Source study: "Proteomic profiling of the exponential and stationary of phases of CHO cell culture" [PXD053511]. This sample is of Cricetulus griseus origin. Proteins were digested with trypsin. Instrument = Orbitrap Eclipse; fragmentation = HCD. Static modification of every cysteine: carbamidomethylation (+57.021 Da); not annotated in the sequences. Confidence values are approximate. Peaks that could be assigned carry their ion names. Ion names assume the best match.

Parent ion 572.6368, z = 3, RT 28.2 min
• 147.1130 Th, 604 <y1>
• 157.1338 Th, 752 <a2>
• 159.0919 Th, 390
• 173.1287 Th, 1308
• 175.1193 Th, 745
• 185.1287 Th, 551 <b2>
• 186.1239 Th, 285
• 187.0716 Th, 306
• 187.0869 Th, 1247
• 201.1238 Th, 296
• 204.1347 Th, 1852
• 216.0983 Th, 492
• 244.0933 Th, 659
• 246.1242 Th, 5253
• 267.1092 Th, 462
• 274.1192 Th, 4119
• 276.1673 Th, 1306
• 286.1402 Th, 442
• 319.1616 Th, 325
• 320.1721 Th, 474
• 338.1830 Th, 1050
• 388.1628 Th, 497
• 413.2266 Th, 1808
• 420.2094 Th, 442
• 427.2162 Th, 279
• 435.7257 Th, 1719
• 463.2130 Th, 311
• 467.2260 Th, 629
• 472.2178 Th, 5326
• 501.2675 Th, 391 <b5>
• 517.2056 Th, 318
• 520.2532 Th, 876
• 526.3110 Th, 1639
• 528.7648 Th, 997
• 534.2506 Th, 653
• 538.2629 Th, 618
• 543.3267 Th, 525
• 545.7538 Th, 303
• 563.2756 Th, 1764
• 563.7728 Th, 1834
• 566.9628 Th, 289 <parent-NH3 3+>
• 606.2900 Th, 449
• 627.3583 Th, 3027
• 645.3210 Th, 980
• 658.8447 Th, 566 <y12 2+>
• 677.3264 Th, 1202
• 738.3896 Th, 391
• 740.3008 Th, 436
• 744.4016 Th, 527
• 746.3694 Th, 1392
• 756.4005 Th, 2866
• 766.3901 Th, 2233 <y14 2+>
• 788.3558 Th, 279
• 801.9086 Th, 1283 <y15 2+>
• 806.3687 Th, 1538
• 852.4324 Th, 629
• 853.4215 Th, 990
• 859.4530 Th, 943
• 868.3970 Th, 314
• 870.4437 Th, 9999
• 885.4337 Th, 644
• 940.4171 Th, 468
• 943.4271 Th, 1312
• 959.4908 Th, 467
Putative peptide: LASQTNRPVTDSLGEK [85%]
Modifications: none
Molecular formula: C71H122N22O27
Theoretical neutral mass: 1714.8850 Da
Backbone bonds with an ion: 5 of 15
Precursor neutral mass: 1714.889 Da
Order not shown by the fragments: S3-Q4, N6-E15
Looks chimeric with: SWNETLHTR (2+), giving y1 175.12, b2 274.12, y2 276.17, b3 388.16, y3 413.23, b4 517.21, y4 526.31, y5 627.36, y6 756.40, b7 868.40, y7 870.44